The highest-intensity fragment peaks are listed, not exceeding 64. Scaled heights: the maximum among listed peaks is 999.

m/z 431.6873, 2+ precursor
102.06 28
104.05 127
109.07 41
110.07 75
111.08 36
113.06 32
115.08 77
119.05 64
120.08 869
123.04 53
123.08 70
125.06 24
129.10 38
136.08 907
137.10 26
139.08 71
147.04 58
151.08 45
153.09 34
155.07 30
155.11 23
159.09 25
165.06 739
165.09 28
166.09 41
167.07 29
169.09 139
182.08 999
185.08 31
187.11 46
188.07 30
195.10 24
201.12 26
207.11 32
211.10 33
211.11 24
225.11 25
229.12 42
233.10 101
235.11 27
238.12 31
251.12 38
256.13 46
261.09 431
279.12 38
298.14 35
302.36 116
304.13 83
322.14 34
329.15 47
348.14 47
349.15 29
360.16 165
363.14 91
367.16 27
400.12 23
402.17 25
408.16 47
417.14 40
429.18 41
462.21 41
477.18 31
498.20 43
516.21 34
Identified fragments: 182.08 -> y1 +Y | 329.15 -> y2 +F | 261.09 -> b2 +ME | 360.16 -> b3 +V | 429.18 -> b4-H2O | 516.21 -> b5-H2O | 233.10 -> a2 | 187.11 -> int(VS) | 201.12 -> int(EV-CO) | 207.11 -> int(SF-CO) | 211.11 -> int(EV-H2O) | 229.12 -> int(EV) | 235.11 -> int(SF) | 304.13 -> int(SSF-H2O) | 322.14 -> int(SSF) | 102.06 -> immonium E | 104.05 -> immonium M | 120.08 -> immonium F | 136.08 -> immonium Y
Suggested sequence: MEVSSFY
Conf.: moderate
Other candidates: none found

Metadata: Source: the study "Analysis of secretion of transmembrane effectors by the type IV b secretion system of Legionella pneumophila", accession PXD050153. Sample organism: Legionella pneumophila. The proteins had been digested by trypsin. MS/MS on Q Exactive, fragmentation by HCD.